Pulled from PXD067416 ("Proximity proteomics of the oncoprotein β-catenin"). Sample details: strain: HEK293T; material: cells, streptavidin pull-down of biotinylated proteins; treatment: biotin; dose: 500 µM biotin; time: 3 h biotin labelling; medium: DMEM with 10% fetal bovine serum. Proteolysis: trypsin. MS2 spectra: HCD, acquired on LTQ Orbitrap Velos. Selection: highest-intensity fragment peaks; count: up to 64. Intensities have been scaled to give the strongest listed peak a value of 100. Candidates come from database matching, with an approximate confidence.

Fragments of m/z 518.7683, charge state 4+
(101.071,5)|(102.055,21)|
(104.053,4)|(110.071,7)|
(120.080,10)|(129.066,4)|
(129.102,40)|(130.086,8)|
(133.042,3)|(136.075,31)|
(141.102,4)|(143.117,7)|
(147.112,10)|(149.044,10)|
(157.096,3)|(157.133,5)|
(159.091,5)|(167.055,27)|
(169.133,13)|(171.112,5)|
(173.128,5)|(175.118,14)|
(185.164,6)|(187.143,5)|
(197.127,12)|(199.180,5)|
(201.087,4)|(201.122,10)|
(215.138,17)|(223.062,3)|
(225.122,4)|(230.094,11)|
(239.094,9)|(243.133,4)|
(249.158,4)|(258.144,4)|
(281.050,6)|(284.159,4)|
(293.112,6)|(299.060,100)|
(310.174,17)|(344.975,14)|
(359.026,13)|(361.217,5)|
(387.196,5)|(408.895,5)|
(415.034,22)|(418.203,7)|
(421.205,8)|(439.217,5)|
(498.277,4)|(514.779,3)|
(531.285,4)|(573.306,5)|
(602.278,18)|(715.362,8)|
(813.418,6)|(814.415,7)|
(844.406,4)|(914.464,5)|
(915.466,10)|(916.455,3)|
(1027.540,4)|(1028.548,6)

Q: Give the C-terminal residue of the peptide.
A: Lysine [K].

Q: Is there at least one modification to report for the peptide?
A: No modifications to list.

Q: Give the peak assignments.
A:
- y1 +K, 147.112
- y2 +Y, 310.174
- y3 +E, 439.217
- y4 +Y, 602.278
- y5 +L, 715.362
- y6 +E, 844.406
- b2 +IG, 171.112
- b3 +S, 258.144
- y1-H2O, 129.102
- y1-NH3, 130.086
- y3-H2O, 421.205
- a2, 143.117
- imm. E, 102.055
- imm. Y, 136.075

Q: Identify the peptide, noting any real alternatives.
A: IGSKENTKEGLAELYEYK
Est. probability: 99%

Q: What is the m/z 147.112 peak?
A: Ion y1 is the peak at m/z 147.112: the last residue (K), charge 1+.

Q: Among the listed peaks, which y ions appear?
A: y1, y2, y3, y4, y5 and y6.

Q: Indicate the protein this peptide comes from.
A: Cytoskeleton-associated protein 5 (CKAP5, Q14008), residues 1840 to 1857.

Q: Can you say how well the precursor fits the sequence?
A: The mass error is -1.6 ppm, as the calculated m/z is 518.7691.